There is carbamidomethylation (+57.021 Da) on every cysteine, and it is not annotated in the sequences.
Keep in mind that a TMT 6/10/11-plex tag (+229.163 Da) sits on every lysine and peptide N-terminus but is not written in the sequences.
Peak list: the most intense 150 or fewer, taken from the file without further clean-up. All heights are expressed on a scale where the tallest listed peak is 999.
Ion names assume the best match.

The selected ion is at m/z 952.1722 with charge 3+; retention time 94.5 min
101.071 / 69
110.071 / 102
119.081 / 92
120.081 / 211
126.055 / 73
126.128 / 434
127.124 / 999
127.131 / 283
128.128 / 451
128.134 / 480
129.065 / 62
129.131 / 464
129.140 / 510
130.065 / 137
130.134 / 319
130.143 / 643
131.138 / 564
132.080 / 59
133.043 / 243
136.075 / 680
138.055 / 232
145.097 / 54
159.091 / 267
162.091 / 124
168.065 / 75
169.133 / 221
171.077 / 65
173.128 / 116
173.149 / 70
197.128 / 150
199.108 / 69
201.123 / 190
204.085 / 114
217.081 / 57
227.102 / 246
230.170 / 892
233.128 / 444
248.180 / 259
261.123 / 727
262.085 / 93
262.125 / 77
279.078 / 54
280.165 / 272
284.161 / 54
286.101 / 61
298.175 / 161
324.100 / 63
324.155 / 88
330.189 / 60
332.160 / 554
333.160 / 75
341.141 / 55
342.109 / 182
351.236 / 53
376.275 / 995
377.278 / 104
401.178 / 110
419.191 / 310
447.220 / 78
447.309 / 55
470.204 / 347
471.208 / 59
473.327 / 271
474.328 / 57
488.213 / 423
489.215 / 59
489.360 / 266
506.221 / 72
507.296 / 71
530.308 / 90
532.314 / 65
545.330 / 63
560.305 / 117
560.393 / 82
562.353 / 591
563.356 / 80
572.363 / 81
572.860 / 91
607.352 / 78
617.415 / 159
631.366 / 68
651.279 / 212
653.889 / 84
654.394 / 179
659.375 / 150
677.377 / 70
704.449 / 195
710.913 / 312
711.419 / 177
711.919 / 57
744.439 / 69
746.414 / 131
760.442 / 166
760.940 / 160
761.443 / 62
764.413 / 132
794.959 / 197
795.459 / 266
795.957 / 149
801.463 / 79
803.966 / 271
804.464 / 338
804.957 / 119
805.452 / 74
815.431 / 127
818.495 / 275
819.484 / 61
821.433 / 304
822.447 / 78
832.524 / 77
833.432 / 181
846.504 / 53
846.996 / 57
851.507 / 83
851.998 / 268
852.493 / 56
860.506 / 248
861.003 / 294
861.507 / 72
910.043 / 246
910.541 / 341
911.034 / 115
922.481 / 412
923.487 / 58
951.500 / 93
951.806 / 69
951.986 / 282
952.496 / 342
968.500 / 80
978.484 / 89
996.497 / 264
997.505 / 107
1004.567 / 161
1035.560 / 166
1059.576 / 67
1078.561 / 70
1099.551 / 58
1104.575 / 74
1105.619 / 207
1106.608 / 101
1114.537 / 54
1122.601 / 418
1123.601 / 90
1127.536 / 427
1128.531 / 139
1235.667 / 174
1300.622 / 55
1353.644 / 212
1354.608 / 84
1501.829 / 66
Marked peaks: 376.275 (y1+ +K); 489.360 (y2+ +L); 560.393 (y3+ +A); 617.415 (y4+ +G); 704.449 (y5+ +S); 818.495 (y6+ +N); 1004.567 (y7+ +W); 1105.619 (y8+ +T); 1501.829 (y12+); 447.220 (b2+ +GC); 560.305 (b3+ +L); 659.375 (b4+ +V); 746.414 (b5+ +S); 833.432 (b6+ +S); 996.497 (b7+ +Y); 1127.536 (b8+ +M); 1353.644 (b10+ +PE); 801.463 (y6-NH3+); 815.431 (b6-H2O+); 978.484 (b7-H2O+); 532.314 (a3+); 968.500 (a7+); 1099.551 (a8+); 280.165 (int PVT-H2O); 298.175 (int PVT); 324.155 (int PEP); 133.043 (immonium C(cam)); 136.075 (immonium Y); 159.091 (immonium W); 230.170 (whole tag); 126.128 (reporter); 127.124 (reporter); 127.131 (reporter); 128.128 (reporter); 128.134 (reporter); 129.131 (reporter); 129.140 (reporter); 130.134 (reporter); 130.143 (reporter); 131.138 (reporter); 377.278 (y1+ M+1); 997.505 (b7+ M+1); 1128.531 (b8+ M+1)
Suggested sequence: GCLVSSYMPEPVTVTWNSGALK (99%)
Calculated mass: 2853.4811 Da | Mass error: +4.8 ppm | Explained intensity: 43% | Cleavages seen: 16 of 21 | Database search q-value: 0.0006 | Specificity: one end was not made by the enzyme

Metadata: The sample is from Bos taurus. Conditions of this sample: strain: Holstein; material: blood plasma. The sample was digested using trypsin. For these measurements the instrument was Q Exactive Plus.